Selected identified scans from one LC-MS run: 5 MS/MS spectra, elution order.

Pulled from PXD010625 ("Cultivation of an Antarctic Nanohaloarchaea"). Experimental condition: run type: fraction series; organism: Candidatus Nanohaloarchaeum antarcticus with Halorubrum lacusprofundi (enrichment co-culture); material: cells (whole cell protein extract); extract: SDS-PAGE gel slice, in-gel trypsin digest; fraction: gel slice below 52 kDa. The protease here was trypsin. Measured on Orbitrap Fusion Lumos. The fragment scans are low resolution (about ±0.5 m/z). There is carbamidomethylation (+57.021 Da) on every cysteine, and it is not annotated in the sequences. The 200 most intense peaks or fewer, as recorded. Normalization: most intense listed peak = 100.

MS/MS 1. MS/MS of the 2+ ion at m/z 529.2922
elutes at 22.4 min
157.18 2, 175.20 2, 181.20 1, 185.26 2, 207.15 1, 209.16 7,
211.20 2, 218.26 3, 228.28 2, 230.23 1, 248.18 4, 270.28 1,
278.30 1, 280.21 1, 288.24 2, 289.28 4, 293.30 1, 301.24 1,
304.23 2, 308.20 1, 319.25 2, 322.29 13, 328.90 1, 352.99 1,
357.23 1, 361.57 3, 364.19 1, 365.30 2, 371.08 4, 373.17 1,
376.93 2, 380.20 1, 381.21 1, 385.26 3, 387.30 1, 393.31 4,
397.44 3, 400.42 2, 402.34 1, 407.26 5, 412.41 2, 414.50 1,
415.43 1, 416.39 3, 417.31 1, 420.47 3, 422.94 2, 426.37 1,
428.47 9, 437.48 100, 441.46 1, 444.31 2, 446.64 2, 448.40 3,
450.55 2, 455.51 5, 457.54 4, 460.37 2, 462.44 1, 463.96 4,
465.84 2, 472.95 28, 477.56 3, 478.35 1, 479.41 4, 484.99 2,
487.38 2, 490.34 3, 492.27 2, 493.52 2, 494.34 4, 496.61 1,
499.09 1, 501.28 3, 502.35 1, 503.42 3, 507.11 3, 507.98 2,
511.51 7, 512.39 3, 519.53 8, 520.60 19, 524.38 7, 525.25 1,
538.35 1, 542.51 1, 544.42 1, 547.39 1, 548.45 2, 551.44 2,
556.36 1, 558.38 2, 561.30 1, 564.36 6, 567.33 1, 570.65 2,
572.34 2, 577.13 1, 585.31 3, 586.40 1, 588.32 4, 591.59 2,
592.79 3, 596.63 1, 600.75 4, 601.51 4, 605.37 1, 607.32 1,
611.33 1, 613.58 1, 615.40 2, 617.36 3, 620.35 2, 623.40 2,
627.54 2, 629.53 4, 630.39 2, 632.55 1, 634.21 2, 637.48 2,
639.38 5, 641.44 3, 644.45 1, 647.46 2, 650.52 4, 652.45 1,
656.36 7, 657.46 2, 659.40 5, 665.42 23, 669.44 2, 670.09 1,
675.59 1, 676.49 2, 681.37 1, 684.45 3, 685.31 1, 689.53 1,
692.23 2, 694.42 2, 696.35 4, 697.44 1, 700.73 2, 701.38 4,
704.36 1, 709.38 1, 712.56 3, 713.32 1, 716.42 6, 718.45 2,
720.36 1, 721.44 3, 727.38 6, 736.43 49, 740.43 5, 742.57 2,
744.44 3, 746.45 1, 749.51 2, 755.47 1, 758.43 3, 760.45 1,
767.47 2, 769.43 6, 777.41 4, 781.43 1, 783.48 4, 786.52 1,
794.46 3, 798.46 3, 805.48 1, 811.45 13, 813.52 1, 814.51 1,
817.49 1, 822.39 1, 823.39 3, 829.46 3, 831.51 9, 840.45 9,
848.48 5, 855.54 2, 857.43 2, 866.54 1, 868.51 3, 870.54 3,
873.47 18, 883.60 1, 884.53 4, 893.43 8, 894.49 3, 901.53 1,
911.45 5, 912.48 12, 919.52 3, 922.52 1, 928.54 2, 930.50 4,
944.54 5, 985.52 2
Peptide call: IAHATFQAAK (prob. 0.99)
Labelled peaks: {"157.18": "a2", "218.26": "y2", "289.28": "y3", "304.23": "b3-H2O", "322.29": "b3", "365.30": "a4", "393.31": "b4", "428.47": "y8-H2O 2+", "437.48": "y8 2+", "472.95": "y9 2+", "494.34": "b5", "520.60": "parent-H2O 2+", "564.36": "y5", "641.44": "b6", "665.42": "y6", "718.45": "y7-H2O", "736.43": "y7", "769.43": "b7", "840.45": "b8", "873.47": "y8", "893.43": "b9-H2O", "911.45": "b9", "944.54": "y9"}

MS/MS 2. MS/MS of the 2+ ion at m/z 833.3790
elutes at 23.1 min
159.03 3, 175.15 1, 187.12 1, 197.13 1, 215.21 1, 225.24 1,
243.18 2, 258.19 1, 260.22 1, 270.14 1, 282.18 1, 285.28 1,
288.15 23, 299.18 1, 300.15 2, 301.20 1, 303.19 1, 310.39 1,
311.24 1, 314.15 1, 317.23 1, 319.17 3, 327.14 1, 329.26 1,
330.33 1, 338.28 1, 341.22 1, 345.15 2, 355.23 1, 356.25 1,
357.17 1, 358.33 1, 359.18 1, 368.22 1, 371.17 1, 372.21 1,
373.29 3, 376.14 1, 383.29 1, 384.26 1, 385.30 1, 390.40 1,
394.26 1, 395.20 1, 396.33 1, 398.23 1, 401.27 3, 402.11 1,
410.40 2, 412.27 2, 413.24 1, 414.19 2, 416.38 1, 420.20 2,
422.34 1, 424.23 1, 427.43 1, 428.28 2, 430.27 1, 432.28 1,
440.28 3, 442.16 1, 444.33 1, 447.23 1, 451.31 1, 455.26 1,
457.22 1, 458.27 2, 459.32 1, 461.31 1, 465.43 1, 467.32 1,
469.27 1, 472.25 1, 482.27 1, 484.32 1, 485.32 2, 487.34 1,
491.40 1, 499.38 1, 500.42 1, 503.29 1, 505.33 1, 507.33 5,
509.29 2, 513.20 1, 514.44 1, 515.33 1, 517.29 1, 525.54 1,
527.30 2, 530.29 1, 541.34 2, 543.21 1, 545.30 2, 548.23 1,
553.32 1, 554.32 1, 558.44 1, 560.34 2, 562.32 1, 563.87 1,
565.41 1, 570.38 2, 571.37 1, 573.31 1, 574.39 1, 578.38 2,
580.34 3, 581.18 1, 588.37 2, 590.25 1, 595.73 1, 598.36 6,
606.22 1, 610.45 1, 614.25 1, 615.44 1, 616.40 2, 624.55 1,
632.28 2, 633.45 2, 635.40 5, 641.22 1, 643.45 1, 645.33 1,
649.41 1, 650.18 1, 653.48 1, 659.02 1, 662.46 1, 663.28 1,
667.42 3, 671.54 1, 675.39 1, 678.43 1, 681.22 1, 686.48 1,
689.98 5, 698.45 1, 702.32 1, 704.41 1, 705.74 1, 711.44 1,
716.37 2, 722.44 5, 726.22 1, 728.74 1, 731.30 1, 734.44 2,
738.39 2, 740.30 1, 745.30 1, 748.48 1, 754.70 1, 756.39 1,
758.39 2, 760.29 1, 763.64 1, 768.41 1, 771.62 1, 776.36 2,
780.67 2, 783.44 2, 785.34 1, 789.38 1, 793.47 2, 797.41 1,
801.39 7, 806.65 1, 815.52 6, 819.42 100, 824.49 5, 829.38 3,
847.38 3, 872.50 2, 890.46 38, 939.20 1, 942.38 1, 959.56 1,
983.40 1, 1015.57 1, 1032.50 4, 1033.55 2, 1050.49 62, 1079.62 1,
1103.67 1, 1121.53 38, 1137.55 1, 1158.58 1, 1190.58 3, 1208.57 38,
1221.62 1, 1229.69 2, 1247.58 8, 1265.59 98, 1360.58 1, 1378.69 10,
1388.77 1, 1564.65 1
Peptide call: TGEIGSACAPSGASTGSR (prob. 0.99)
Labelled peaks: {"159.03": "b2", "288.15": "b3", "319.17": "y3", "373.29": "a4", "401.27": "b4", "402.11": "b4 isotope", "410.40": "y9 2+", "440.28": "b5-H2O", "458.27": "b5", "459.32": "b5 isotope", "507.33": "y5", "598.36": "b7-H2O", "633.45": "y14 2+", "635.40": "y7", "689.98": "y15 2+", "722.44": "y8", "758.39": "b8-H2O", "801.39": "y9-H2O", "819.42": "y9", "824.49": "parent-H2O 2+", "829.38": "b9-H2O", "847.38": "b9", "890.46": "y10", "1032.50": "y11-H2O", "1033.55": "y11-H2O isotope", "1050.49": "y11", "1121.53": "y12", "1190.58": "y13-H2O", "1208.57": "y13", "1247.58": "y14-H2O", "1265.59": "y14", "1378.69": "y15"}

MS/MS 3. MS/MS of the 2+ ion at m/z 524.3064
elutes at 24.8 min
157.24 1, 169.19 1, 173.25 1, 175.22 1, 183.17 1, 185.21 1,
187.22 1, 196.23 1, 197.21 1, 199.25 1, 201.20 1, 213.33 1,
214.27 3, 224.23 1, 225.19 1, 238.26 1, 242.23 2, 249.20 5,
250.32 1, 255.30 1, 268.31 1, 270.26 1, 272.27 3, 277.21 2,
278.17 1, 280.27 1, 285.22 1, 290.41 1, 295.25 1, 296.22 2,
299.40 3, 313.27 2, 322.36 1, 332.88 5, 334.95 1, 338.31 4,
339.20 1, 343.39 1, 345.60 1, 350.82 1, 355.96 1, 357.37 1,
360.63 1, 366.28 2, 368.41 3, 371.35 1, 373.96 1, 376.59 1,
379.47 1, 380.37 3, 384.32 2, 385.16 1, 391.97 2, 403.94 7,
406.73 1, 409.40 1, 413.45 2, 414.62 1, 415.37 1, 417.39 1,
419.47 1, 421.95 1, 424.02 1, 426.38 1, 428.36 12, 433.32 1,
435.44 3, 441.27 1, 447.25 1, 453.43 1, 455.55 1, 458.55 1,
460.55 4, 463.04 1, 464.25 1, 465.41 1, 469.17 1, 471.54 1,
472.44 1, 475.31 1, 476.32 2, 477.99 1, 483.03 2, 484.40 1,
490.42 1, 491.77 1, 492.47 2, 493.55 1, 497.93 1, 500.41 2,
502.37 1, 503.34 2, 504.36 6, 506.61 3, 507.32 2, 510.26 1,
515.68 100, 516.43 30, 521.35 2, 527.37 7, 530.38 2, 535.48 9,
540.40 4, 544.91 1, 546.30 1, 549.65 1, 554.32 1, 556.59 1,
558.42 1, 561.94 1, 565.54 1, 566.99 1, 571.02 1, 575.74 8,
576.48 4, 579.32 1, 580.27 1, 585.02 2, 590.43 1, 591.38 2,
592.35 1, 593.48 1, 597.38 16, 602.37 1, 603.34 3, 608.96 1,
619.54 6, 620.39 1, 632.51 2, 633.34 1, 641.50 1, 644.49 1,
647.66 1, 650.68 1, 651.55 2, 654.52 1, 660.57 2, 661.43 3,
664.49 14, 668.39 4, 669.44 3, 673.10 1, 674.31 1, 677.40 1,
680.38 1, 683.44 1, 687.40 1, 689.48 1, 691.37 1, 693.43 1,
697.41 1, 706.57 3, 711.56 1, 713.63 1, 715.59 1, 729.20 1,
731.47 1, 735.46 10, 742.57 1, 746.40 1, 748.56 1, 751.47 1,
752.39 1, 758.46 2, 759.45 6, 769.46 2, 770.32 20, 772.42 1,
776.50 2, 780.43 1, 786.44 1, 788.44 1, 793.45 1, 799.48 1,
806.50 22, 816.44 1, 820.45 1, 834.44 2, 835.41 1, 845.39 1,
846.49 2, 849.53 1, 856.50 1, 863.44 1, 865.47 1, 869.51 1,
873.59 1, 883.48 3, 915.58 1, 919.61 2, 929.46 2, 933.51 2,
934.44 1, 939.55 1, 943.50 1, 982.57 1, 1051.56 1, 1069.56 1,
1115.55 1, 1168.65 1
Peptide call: QLAAHVGVPR (prob. 0.99)
Labelled peaks: {"214.27": "a2", "242.23": "b2", "272.27": "y2", "296.22": "b3-NH3", "313.27": "b3", "332.88": "y6 2+", "368.41": "y7 2+", "403.94": "y8 2+", "428.36": "y4", "460.55": "y9 2+", "503.34": "b5-H2O", "504.36": "b5-NH3", "515.68": "parent-H2O 2+", "527.37": "y5", "603.34": "b6-NH3", "664.49": "y6", "735.46": "y7", "759.45": "b8-NH3", "776.50": "b8", "806.50": "y8"}

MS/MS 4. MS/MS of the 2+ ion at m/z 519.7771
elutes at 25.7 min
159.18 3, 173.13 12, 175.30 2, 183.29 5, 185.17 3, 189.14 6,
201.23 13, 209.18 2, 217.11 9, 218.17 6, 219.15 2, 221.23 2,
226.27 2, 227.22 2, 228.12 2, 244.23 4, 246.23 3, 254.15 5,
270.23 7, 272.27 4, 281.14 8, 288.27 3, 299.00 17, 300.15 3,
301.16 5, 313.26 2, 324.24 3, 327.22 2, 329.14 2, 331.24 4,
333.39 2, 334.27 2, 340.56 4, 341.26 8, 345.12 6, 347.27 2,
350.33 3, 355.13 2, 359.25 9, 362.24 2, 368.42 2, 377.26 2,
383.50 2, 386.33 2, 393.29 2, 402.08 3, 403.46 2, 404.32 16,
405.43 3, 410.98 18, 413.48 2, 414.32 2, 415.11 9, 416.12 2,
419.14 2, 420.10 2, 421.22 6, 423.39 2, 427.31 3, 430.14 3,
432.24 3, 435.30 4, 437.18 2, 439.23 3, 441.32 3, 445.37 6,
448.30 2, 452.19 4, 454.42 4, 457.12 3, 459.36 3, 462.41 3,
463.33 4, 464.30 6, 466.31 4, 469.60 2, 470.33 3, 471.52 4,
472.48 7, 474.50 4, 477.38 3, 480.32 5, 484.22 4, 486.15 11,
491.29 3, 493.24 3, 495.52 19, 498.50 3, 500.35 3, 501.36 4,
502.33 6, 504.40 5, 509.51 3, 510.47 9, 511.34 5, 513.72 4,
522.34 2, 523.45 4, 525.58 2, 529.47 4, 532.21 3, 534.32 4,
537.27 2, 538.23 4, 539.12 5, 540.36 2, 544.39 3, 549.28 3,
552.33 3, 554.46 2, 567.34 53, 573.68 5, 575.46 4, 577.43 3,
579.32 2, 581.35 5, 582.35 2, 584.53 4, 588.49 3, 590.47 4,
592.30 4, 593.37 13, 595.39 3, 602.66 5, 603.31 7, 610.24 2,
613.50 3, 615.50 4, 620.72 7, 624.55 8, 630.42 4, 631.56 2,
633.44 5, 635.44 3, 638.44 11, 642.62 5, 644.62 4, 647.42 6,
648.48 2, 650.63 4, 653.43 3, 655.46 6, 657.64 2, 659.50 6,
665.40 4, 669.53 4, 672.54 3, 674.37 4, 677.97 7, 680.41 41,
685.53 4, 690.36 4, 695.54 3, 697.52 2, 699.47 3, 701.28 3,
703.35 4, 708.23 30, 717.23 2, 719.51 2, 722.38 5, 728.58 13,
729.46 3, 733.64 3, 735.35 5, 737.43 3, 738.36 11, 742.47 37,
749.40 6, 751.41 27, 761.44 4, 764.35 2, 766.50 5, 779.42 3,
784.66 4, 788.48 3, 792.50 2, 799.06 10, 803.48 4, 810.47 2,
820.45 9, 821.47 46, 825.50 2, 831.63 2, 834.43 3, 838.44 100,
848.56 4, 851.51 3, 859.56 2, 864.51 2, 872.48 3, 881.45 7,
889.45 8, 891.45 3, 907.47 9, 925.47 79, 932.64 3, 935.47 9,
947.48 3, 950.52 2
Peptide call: LSSAIYGEAK (prob. 0.99)
Labelled peaks: {"173.13": "a2", "201.23": "b2", "270.23": "b3-H2O", "347.27": "y3", "359.25": "b4", "404.32": "y4", "405.43": "y4 isotope", "410.98": "y8-H2O 2+", "567.34": "y5", "680.41": "y6", "751.41": "y7", "803.48": "b8-H2O", "820.45": "y8-H2O", "821.47": "b8", "838.44": "y8", "907.47": "y9-H2O", "925.47": "y9"}

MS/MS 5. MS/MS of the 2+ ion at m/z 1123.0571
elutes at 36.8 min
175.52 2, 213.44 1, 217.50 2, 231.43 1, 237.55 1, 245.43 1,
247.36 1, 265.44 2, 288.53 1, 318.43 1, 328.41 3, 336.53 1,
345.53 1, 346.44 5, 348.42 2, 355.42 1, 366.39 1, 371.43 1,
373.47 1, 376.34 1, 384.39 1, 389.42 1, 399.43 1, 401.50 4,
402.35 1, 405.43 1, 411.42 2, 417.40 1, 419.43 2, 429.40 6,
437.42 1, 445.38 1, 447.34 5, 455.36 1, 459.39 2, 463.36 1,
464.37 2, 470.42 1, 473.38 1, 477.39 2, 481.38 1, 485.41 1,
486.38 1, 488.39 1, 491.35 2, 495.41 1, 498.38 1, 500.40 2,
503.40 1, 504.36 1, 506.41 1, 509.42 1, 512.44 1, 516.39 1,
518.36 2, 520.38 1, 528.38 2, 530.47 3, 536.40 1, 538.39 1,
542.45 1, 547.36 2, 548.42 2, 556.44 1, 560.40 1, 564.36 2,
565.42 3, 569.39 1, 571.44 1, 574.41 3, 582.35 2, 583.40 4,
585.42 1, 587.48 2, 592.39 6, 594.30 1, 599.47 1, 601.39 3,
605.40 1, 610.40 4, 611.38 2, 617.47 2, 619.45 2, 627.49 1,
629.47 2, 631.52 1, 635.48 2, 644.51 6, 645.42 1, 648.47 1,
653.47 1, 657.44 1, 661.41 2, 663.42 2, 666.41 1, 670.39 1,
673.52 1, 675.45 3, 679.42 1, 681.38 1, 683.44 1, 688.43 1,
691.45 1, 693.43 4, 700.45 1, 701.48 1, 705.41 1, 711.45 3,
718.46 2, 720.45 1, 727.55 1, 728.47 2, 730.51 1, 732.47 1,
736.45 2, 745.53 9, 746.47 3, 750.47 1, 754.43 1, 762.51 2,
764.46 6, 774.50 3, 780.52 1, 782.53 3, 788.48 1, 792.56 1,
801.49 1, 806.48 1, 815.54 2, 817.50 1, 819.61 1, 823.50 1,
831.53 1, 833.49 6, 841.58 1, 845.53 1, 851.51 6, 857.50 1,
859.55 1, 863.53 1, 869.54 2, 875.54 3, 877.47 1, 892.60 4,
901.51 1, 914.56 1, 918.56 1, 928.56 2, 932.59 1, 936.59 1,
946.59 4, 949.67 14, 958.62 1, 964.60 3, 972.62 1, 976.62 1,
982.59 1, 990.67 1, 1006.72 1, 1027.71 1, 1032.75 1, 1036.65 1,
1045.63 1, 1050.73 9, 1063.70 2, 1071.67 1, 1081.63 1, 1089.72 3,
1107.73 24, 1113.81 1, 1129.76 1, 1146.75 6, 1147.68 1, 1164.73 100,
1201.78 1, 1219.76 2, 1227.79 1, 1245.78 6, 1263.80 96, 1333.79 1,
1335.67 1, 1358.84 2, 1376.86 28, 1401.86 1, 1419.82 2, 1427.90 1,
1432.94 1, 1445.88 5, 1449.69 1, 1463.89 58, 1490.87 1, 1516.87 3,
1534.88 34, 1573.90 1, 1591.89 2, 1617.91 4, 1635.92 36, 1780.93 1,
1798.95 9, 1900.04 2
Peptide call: TDETYTASIVGGTGFTGGELLR (prob. 0.99)
Labelled peaks: {"401.50": "y3", "402.35": "y3 isotope", "419.43": "a4", "429.40": "b4-H2O", "447.34": "b4", "530.47": "y4", "582.35": "a5", "587.48": "y5", "592.39": "b5-H2O", "610.40": "b5", "611.38": "b5 isotope", "644.51": "y6", "645.42": "y6 isotope", "693.43": "b6-H2O", "711.45": "b6", "728.47": "y7-NH3", "745.53": "y7", "746.47": "y7 isotope", "764.46": "b7-H2O", "782.53": "b7", "851.51": "b8-H2O", "869.54": "b8", "875.54": "y8-NH3", "892.60": "y8", "949.67": "y9", "964.60": "b9-H2O", "1050.73": "y10", "1089.72": "y11-H2O", "1107.73": "y11", "1146.75": "y12-H2O", "1164.73": "y12", "1245.78": "y13-H2O", "1263.80": "y13", "1376.86": "y14", "1445.88": "y15-H2O", "1463.89": "y15", "1516.87": "y16-H2O", "1534.88": "y16", "1617.91": "y17-H2O", "1635.92": "y17", "1798.95": "y18"}